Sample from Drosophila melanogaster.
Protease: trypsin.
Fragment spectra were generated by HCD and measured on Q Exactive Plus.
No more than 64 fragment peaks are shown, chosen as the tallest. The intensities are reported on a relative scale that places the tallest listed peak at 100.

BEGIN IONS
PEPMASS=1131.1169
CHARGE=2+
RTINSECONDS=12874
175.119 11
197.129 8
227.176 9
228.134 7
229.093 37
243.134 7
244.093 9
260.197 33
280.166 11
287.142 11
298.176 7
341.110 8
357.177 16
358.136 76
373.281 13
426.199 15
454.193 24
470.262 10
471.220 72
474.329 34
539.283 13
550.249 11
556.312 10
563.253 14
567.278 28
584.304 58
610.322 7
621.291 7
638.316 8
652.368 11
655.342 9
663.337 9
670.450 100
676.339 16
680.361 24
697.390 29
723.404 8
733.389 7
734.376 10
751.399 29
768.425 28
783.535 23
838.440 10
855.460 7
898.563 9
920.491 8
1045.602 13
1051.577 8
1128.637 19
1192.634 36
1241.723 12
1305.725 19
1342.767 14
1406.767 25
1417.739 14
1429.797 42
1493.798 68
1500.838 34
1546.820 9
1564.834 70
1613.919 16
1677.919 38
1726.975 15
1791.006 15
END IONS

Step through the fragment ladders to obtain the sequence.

Precursor m/z = 1131.1169, charge = 2+, neutral mass = 2260.219 Da.

y series, read from the C-terminus, starting from water plus a proton (19.018):
y2 260.197: +241.179 = a gap that could be K + L/I
y3 373.281: +113.084 = L/I
y4 474.329: +101.048 = T
y6 670.450: +196.121 = a gap that could be P + V
y7 783.535: +113.085 = L/I
y8 898.563: +115.028 = D
y9 1045.602: +147.039 = M(+15.99)
y10 1192.634: +147.032 = M(+15.99)
y11 1305.725: +113.091 = L/I
y12 1406.767: +101.042 = T
y13 1493.798: +87.031 = S
y14 1564.834: +71.036 = A
y15 1677.919: +113.085 = L/I
y16 1791.006: +113.087 = L/I
From the end of the y ladder to the whole peptide (MH+): 470.22 = an unassigned stretch

Starting from a proton (1.007), the b series reads from the N-terminus:
b2 229.093: +228.086 = a gap that could be M + P, or N + N
b3 358.136: +129.043 = E
b4 471.220: +113.084 = L/I
b5 584.304: +113.084 = L/I
b6 697.390: +113.086 = L/I
b7 768.425: +71.035 = A
b8 855.460: +87.035 = S

So far the sequence reads [228.086 Da]ELLLASTLM[+15.9949]M[+15.9949]DL[196.121 Da]TL[241.179 Da], with masses in place of the unread parts. Read L as L or I.

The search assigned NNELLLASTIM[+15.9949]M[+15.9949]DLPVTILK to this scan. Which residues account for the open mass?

NN weighs 228.086, for the gap of 228.086.
PV weighs 196.121, for the gap of 196.121.
LK weighs 241.179, for the gap of 241.179.
Its calculated mass is 2260.206 Da, and the precursor gives 2260.219.

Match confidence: 90%
Labelled peaks: 260.197 (y2+), 373.281 (y3+), 474.329 (y4+), 670.450 (y6+), 783.535 (y7+), 898.563 (y8+), 1045.602 (y9+), 1192.634 (y10+), 1305.725 (y11+), 1406.767 (y12+), 1493.798 (y13+), 1564.834 (y14+), 1677.919 (y15+), 1791.006 (y16+), 229.093 (b2+), 358.136 (b3+), 471.220 (b4+), 584.304 (b5+), 697.390 (b6+), 768.425 (b7+), 855.460 (b8+), 1128.637 (y10-CH4SO+), 1241.723 (y11-CH4SO+), 1342.767 (y12-CH4SO+), 1429.797 (y13-CH4SO+), 1500.838 (y14-CH4SO+), 1546.820 (y14-H2O+), 1613.919 (y15-CH4SO+), 341.110 (b3-NH3+), 454.193 (b4-NH3+), 567.278 (b5-NH3+), 680.361 (b6-NH3+), 751.399 (b7-NH3+), 838.440 (b8-NH3+), 1051.577 (b10-H2O+), 556.312 (a5+), 197.129 (internal PV), 227.176 (internal LL), 243.134 (internal EL), 244.093 (internal NE), 280.166 (internal PVT-H2O), 298.176 (internal PVT), 357.177 (internal NEL), 470.262 (internal NELL)